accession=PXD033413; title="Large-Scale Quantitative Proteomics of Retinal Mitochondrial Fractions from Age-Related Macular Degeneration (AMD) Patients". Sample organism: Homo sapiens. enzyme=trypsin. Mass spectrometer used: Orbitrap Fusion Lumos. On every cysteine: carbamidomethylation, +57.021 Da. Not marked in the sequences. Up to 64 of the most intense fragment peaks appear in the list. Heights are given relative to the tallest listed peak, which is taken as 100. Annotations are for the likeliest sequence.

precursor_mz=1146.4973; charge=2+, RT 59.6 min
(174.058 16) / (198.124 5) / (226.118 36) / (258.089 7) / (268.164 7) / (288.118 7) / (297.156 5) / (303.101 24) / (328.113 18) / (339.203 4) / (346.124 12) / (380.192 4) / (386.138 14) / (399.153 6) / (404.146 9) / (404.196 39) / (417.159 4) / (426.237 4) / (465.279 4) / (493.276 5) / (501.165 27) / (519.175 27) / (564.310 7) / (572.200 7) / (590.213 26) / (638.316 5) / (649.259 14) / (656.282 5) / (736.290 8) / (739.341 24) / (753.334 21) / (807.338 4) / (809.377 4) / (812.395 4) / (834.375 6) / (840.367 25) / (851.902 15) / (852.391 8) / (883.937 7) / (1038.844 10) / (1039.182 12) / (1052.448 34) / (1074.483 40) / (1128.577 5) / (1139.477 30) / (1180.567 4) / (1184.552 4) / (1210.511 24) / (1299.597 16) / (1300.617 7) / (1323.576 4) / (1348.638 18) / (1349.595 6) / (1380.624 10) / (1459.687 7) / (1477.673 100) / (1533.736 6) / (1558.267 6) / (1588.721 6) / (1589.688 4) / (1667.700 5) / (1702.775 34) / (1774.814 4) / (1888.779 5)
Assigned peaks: 404.196 y3 +PCK; 656.282 y5 +HD; 753.334 y6 +P; 840.367 y7 +S; 1052.448 y9 +PD; 1139.477 y10 +S; 1210.511 y11 +A; 1380.624 y13 +GL; 1477.673 y14 +P; 739.341 y14 2+; 1702.775 y16 +PQ; 851.902 y16 2+; 174.058 b1 +[+42.0106]-M; 303.101 b2 +E; 404.146 b3 +T; 519.175 b4 +D; 590.213 b5 +A; 386.138 b3-H2O; 501.165 b4-H2O; 572.200 b5-H2O; 198.124 int PQ-CO; 226.118 int PQ; 258.089 int PC; 268.164 int PGL; 288.118 int TDA; 297.156 int APQ; 328.113 int ETD-H2O; 339.203 int PGLA; 346.124 int ETD; 380.192 int PQPG; 417.159 int ETDA; 426.237 int PGLAS; 493.276 int PQPGL; 564.310 int PQPGLA; 649.259 int PDSPHD
Proposed peptide: [+42.0106]-METDAPQPGLASPDSPHDPCK
How sure: high
Close rivals: none in contention
Modified residues: acetylation on the N-terminus; Elemental formula: C95H146N26O36S2; Monoisotopic mass: 2290.9834 Da; Intensity explained: 74%; Cleavages seen: 14 of 20; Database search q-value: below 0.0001; Source protein: RNA-binding protein Musashi homolog 1 (MSI1, O43347); Organism: Homo sapiens; Observed mass: 2290.980 Da